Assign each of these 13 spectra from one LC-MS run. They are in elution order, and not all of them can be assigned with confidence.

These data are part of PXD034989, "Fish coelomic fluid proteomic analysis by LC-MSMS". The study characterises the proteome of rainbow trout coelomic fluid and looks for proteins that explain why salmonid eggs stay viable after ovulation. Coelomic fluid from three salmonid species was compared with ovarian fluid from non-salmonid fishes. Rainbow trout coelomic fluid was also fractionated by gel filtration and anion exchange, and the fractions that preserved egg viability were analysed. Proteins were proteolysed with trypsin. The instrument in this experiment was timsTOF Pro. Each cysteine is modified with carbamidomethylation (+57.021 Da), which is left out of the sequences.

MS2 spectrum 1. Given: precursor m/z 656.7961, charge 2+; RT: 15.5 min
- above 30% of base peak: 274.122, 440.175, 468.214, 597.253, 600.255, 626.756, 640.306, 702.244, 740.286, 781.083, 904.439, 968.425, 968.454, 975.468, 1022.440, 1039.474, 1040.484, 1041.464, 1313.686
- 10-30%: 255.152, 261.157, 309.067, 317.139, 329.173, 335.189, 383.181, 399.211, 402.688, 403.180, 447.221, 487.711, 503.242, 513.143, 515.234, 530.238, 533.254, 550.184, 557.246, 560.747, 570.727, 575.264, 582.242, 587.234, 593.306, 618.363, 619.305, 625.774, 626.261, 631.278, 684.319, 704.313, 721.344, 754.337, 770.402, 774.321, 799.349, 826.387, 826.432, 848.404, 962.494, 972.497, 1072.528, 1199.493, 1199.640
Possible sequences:
* ICAGSNLESSM[Oxidation]K	high
Mass error: -1.7 ppm; Neutral mass: 1311.578 Da
Peak labels: {"y10-CH4SO": 975.468, "y4": 468.214, "y11++": 600.255, "y9": 968.425, "y5": 597.253, "y10-NH3": 1022.440, "b2": 274.122, "y9-CH4SO": 904.439, "y10": 1039.474, "y11": 1199.493, "y5-CH4SO": 533.254}

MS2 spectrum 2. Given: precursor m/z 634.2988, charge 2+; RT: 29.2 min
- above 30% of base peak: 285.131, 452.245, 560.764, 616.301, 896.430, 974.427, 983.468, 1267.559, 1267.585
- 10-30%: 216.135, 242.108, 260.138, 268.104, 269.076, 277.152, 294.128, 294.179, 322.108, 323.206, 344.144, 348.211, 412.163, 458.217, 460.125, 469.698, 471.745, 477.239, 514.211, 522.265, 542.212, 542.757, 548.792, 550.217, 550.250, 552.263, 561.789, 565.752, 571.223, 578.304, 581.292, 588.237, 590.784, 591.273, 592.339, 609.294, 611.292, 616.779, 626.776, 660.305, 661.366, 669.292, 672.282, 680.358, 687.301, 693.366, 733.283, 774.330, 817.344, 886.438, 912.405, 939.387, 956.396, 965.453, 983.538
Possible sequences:
* FHSDTVESAFK	very high
Mass error: -4.0 ppm; Neutral mass: 1266.583 Da
Peak labels: {"y9": 983.468, "y10++": 560.764, "y8": 896.430, "parent": 1267.585, "b9": 974.427, "b2": 285.131, "y4": 452.245, "y6": 680.358, "b6": 687.301, "y5": 581.292, "b6-H2O": 669.292, "y9-H2O": 965.453, "y10-NH3++": 552.263, "y2-NH3": 277.152, "b9-H2O": 956.396, "y2": 294.179, "b5": 588.237}

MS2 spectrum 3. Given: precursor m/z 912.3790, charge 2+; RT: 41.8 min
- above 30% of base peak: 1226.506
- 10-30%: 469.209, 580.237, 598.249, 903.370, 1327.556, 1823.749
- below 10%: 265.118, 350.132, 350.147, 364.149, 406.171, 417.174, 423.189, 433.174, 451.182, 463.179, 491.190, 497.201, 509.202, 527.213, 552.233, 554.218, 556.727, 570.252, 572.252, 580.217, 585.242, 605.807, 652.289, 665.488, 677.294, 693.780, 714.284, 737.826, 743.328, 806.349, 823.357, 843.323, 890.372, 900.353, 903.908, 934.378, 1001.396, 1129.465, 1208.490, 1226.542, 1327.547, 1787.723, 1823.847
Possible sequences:
* YADFTPQTGEEYSCR	very high
Mass error: -1.9 ppm; Neutral mass: 1822.743 Da
Peak labels: {"y10": 1226.506, "parent": 1823.749, "b5": 598.249, "y11": 1327.556, "b5-H2O": 580.237, "parent-H2O++": 903.370, "a4": 469.209, "y7": 900.353, "b3": 350.132, "a5": 570.252, "y8": 1001.396, "y5": 714.284, "y6": 843.323, "int. DFT": 364.149, "b4": 497.201, "y4": 585.242, "b6-H2O": 677.294, "y10-H2O": 1208.490, "b7": 823.357, "y9": 1129.465}

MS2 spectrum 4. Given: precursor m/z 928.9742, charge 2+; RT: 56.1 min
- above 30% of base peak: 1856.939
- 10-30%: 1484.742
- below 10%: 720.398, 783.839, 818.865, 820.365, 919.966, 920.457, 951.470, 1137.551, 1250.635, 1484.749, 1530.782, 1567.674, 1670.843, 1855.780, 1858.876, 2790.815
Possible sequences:
* SVSVPHLWTTTEGTSVR	high
Mass error: -4.8 ppm; Neutral mass: 1855.934 Da
Peak labels: {"parent": 1856.939, "parent-NH3++": 920.457, "parent-H2O++": 919.966, "y10": 1137.551, "y15": 1670.843, "b7": 720.398, "y9": 951.470, "y11": 1250.635, "y13": 1484.749}

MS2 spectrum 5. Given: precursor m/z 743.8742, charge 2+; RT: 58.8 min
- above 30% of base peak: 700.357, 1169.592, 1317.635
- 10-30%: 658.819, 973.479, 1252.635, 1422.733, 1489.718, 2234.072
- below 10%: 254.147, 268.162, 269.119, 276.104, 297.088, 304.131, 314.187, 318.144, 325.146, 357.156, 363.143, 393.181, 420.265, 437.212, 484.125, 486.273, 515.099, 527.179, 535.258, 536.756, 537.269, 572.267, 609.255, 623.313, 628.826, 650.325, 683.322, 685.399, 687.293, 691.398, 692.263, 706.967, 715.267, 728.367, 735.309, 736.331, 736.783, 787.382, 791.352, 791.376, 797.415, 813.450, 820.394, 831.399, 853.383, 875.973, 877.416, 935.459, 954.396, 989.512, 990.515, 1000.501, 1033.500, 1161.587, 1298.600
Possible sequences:
* AVM[Oxidation]PVCLPGIEER	high
Mass error: +1.3 ppm; Neutral mass: 1485.734 Da
Peak labels: {"y10": 1169.592, "y6": 700.357, "y11++": 658.819, "y11-CH4SO": 1252.635, "y8": 973.479, "y7": 813.450, "y11-H2O": 1298.600, "b3": 318.144, "int. PVC": 357.156, "b7": 787.382, "b3-CH4SO": 254.147}

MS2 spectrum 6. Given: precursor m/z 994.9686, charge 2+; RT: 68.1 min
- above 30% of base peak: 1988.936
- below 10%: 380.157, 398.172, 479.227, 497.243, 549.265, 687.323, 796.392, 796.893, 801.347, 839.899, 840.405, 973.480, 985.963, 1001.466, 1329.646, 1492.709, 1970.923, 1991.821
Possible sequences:
* YFSVYSQLTVDHSEWK	high
Mass error: -4.5 ppm; Neutral mass: 1987.923 Da
Peak labels: {"parent": 1988.936, "parent-H2O++": 985.963, "y12": 1492.709, "y8": 1001.466, "y6": 801.347, "b3-H2O": 380.157, "b3": 398.172, "y13++ isotope": 796.893, "y11": 1329.646, "b4-H2O": 479.227, "y4": 549.265, "y14++ isotope": 840.405, "y14++": 839.899, "b4": 497.243, "y13++": 796.392}

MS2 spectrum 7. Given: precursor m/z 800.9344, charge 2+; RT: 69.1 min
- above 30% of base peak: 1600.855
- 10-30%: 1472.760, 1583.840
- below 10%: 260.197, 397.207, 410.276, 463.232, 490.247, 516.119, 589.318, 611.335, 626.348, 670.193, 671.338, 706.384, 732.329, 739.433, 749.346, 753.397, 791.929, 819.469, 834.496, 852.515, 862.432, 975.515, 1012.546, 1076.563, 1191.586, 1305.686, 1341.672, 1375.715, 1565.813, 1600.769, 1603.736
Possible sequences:
* KPALDTLLCVDDLK	very high
Mass error: +0.0 ppm; Neutral mass: 1599.854 Da
Peak labels: {"parent": 1600.855, "y13": 1472.760, "y7": 862.432, "b8": 852.515, "y6": 749.346, "b9": 1012.546, "parent-H2O++": 791.929, "y10": 1191.586, "y9": 1076.563, "b6": 626.348, "b7": 739.433, "y5": 589.318, "y8": 975.515, "int. PALD": 397.207, "b4": 410.276, "y12": 1375.715, "b12": 1341.672, "int. PALDTL": 611.335, "b12++": 671.338, "y2": 260.197, "y4": 490.247}

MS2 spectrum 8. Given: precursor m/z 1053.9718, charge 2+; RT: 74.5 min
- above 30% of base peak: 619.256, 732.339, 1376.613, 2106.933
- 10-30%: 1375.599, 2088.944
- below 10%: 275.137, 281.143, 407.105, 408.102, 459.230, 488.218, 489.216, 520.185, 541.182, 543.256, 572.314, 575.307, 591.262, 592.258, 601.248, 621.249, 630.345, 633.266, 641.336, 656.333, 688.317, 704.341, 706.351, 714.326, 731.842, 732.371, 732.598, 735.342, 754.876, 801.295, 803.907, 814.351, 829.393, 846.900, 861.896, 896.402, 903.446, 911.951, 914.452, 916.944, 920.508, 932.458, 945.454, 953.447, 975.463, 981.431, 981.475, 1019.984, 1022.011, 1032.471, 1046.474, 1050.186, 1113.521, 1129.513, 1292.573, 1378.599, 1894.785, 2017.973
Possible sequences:
* VLCDMIPCGEEEVDEAIK	high
Mass error: -1.4 ppm; Neutral mass: 2105.929 Da
Peak labels: {"parent": 2106.933, "b6": 732.339, "b5": 619.256, "y12": 1375.599, "y16": 1894.785, "a5": 591.262, "y5": 575.307, "b4": 488.218, "int. LCDM": 520.185, "y8": 932.458, "int. CDM": 407.105, "b6-H2O": 714.326, "b7": 829.393, "b5-H2O": 601.248, "y8-H2O": 914.452}

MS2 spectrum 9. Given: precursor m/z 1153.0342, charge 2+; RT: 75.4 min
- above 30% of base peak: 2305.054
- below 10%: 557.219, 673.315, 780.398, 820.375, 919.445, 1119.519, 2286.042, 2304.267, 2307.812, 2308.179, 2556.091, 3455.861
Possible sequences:
* VGSSENVFVEAQDYSGGAFDVK	low
Neutral mass: 2304.054 Da
Peak labels: {"parent": 2305.054, "b7": 673.315, "b6-NH3": 557.219, "b9": 919.445, "y8": 780.398, "b11": 1119.519, "b8": 820.375}

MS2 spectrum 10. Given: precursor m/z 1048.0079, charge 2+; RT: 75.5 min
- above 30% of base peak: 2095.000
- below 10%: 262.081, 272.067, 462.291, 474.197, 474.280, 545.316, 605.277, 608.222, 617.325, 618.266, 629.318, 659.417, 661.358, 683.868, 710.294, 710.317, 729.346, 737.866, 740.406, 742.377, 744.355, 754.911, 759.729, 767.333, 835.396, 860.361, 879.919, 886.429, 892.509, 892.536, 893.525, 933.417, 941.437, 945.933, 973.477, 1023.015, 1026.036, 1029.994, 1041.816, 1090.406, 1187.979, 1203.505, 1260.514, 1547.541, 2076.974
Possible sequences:
* LTCTFSGFSSDPHLAWIR	high
Mass error: +0.9 ppm; Protein match: Ig-like domain-containing protein (A0A8C2DHF4); Neutral mass: 2094.001 Da
Peak labels: {"parent": 2095.000, "y7": 892.509, "y4": 545.316, "b7": 767.333, "b6": 710.317, "b5-H2O": 605.277, "b13-H2O++": 710.294, "y3": 474.280}

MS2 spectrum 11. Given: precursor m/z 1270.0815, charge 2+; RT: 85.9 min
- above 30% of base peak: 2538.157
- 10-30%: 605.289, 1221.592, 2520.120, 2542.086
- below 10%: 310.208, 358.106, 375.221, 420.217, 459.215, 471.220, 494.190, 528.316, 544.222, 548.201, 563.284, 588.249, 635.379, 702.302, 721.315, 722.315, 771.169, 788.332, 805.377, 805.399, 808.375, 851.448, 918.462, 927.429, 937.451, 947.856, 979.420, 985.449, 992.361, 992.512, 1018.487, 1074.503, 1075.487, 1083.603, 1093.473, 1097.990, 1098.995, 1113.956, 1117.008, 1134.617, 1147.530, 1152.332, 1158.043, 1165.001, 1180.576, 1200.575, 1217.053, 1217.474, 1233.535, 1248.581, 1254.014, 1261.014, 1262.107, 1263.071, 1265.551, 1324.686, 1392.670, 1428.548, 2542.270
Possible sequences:
* DIVTDNFLCSGGIEPTVDDIACK	low
Neutral mass: 2538.148 Da
Peak labels: {"y9": 1018.487, "y10": 1147.530, "b8": 918.462, "b13": 1392.670, "y20-NH3++": 1097.990, "y6": 721.315, "b7": 805.377}

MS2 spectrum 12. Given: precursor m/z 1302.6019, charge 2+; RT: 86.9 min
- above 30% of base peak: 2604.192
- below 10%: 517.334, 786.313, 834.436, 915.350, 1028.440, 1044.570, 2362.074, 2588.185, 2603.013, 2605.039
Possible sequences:
* LEYYGCELDGCSLPLGMESGLIK	high
Mass error: -2.5 ppm; Neutral mass: 2603.189 Da
Peak labels: {"parent": 2604.192, "y10": 1044.570, "y8": 834.436, "b6": 786.313, "y21": 2362.074, "y5": 517.334, "b8": 1028.440, "b7": 915.350}

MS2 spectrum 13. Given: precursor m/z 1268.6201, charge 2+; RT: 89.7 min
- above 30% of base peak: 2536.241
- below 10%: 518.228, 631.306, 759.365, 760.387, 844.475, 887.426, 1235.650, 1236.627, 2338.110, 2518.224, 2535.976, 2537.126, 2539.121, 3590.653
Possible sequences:
* VVGM[Oxidation]DLQQDADIYDLEVEQVLK	high
Mass error: -6.2 ppm; Neutral mass: 2535.226 Da
Peak labels: {"parent": 2536.241, "y20": 2338.110, "y7": 844.475, "b7": 759.365, "b8": 887.426, "b6": 631.306, "parent-CH4SO++": 1236.627, "b5": 518.228, "y10": 1235.650}